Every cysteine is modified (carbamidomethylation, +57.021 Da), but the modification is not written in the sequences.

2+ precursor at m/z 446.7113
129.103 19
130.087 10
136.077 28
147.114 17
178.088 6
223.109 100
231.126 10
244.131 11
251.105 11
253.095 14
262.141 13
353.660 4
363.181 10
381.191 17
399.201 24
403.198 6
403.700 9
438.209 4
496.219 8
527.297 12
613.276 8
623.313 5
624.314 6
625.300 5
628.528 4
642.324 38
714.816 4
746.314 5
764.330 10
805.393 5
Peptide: SYDKHDK
Chance of being right: 0.99
Monoisotopic mass: 891.4086 Da | Matched intensity: 84% | From protein: E3 ubiquitin-protein ligase (LOC113498820, A0A7E5W2M6) | Order not fixed by the main ion series: none
Labelled peaks:
m/z 147.114: y1
m/z 262.141: y2
m/z 399.201: y3
m/z 527.297: y4
m/z 642.324: y5
m/z 805.393: y6
m/z 403.198: y6++
m/z 251.105: b2
m/z 746.314: b6
m/z 129.103: y1-H2O
m/z 130.087: y1-NH3
m/z 244.131: y2-H2O
m/z 381.191: y3-H2O
m/z 624.314: y5-H2O
m/z 625.300: y5-NH3
m/z 613.276: b5-H2O
m/z 223.109: a2
m/z 253.095: int. HD
m/z 496.219: int. DKHD
m/z 136.077: immonium Y

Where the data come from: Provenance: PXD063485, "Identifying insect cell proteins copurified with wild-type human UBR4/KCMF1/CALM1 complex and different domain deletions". The sample analysed here came from Trichoplusia ni. Sample details: strain: High Five cells; material: purified recombinant human UBR4/KCMF1/CALM1 complex with copurified insect proteins; extract: HisTrap affinity and size-exclusion purification. Protease: trypsin. Measured on Orbitrap Exploris 480 (HCD).